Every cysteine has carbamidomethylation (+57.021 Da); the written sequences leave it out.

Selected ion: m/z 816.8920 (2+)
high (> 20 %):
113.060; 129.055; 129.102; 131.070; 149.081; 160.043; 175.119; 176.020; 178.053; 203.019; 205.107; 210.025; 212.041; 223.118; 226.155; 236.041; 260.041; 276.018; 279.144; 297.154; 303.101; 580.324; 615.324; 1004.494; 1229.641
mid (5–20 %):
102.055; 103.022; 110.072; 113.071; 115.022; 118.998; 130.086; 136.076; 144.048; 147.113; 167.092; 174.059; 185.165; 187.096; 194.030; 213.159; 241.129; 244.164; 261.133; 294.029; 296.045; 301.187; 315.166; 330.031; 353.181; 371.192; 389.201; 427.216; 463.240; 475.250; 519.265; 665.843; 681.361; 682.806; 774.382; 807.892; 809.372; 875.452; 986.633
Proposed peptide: [+42.0106]-METPKETAVESSGPK 0.99
Molecular formula: C68H113N17O27S | Calculated monoisotopic mass: 1631.7713 Da | Mass error: -1.1 ppm | Order not fixed by the main ion series: P4-K5, T7-E10
Fragment annotation: imm(E) at 102.055 | y1-H2O at 129.102 | y1-NH3 at 130.086 | y1 at 147.113 | b1 at 174.059 | y2-H2O at 226.155 | y2 at 244.164 | y3 at 301.187 | b2 at 303.101 | y4-NH3 at 371.192 | y5 at 475.250 | y12²⁺ at 615.324 | y13²⁺ at 665.843 | precursor-H2O²⁺ at 807.892 | y9 at 875.452 | y10 at 1004.494 | y12 at 1229.641

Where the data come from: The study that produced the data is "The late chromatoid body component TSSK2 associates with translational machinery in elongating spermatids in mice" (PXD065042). The biological material was derived from Mus musculus. Sample details: strain: C57BL/6; material: testis lysate; treatment: anti-TSSK2 immunoprecipitation; extract: co-immunoprecipitation on Protein G beads. Enzymatic digestion was performed using trypsin. Precursors were fragmented using HCD; instrument: Q Exactive HF.